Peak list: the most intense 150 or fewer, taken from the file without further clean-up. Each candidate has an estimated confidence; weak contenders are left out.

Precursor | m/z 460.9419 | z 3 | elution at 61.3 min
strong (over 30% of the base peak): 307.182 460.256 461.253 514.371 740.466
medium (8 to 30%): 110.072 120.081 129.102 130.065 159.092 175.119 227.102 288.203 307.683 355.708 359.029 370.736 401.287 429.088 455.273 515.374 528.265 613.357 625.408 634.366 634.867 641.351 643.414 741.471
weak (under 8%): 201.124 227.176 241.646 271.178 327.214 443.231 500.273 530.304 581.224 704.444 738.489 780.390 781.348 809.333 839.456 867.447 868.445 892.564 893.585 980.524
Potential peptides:
* LGRQWPELLLR | 0.99
PTMs: none
Formula: C64H105N19O15
Matched intensity: 49%
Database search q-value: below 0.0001
Protein match: FERM domain-containing protein 8 (Frmd8, Q3UFK8)
Location: 97-107
Species: Mus musculus
Identified fragments: 175.12 [y1], 288.20 [y2], 401.29 [y3], 514.37 [y4], 643.41 [y5], 740.47 [y6], 370.74 [y6 2+], 634.37 [y10 2+], 327.21 [b3], 455.27 [b4], 641.35 [b5], 867.45 [b7], 980.52 [b8], 271.18 [y2-NH3], 625.41 [y5-H2O], 613.36 [a5], 839.46 [a7], 227.10 [internal PE], 227.18 [internal LL], 528.27 [internal GRQW], 159.09 [imm W], 515.37 [y4 M+1], 634.87 [y10 2+ M+1], 741.47 [y6 M+1], 868.45 [b7 M+1]

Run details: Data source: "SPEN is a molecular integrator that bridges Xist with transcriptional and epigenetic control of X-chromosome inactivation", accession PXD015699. Organism: Mus musculus. Experimental condition: material: nuclear extract; extract: GFP-trap immunoprecipitate. Digestion protease: trypsin. The peptide ions were fragmented by HCD; the mass spectrometer was Q Exactive HF-X.